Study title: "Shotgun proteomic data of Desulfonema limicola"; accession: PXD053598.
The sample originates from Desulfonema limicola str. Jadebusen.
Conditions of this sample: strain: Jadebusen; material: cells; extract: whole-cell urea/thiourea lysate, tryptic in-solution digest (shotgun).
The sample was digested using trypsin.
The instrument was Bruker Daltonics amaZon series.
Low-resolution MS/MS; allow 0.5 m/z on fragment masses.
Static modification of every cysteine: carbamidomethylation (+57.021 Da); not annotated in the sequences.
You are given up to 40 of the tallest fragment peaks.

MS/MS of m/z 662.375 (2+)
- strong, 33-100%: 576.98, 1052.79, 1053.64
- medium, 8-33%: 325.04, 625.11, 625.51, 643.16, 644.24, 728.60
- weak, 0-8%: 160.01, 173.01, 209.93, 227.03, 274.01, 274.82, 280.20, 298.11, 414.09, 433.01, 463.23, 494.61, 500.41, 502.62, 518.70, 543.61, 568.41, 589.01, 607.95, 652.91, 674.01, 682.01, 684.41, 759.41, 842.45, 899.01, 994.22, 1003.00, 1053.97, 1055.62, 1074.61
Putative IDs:
  TAVPINPEVQKK | good
Mods: none
Chemical formula: C59H102N16O18
Explained intensity: 48%
Bonds covered: 4 of 11
Measured neutral mass: 1322.735 Da
Annotated peaks:
y6: 728.60
y7: 842.45
y9: 1052.79
b2: 173.01
a6: 568.41
y9 13C: 1053.64